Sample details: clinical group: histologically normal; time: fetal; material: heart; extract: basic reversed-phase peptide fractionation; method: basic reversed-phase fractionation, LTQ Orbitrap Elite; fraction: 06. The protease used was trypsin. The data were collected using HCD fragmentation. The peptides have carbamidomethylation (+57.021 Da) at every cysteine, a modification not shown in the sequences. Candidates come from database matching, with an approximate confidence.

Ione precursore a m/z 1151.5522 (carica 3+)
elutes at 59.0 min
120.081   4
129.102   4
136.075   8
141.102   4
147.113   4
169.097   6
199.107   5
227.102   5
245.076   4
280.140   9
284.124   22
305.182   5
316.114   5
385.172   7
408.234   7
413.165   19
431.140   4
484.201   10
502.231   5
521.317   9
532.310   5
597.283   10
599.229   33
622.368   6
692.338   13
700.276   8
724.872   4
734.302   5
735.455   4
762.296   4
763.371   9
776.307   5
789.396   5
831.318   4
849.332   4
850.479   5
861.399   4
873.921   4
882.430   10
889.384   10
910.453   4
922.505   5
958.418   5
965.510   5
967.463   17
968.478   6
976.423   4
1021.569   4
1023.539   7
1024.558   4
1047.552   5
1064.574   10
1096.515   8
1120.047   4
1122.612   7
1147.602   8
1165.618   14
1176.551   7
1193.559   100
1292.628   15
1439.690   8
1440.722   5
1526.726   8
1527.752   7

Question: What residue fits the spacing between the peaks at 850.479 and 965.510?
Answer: It works out to 115.031, which fits aspartate (D) (residue mass 115.027).

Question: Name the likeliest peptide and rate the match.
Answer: (carb)-VHKLTIDDVTPADEADYSFVPEGFACNLSAK
P(correct): 99%

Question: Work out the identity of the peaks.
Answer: imm. F at 120.081, y(1)-H2O+ at 129.102, imm. Y at 136.075, internal-PA-CO at 141.102, y(1)+ at 147.113, internal-PA at 169.097, internal-TP at 199.107, internal-PE at 227.102, internal-DE at 245.076, b(2)+ at 280.140, internal-PAD at 284.124, y(3)+ at 305.182, internal-ADE at 316.114, internal-TPAD at 385.172, b(3)+ at 408.234, internal-PADE at 413.165, internal-DEAD at 431.140, internal-PADEA at 484.201, internal-PEGFA at 502.231, b(4)+ at 521.317, y(5)+ at 532.310, y(11)++ at 597.283, internal-PADEAD at 599.229, b(5)+ at 622.368, y(6)+ at 692.338, b(13)++ at 724.872, b(6)+ at 735.455, y(7)+ at 763.371, b(14)++ at 789.396, b(7)+ at 850.479, b(16)-NH3++ at 873.921, b(16)++ at 882.430, y(8)+ at 910.453, b(8)+ at 965.510, y(9)+ at 967.463, b(9)-NH3+ at 1047.552, b(9)+ at 1064.574, y(10)+ at 1096.515, b(10)-H2O+ at 1147.602, b(10)+ at 1165.618, y(11)+ at 1193.559, y(12)+ at 1292.628, y(13)+ at 1439.690, y(14)+ at 1526.726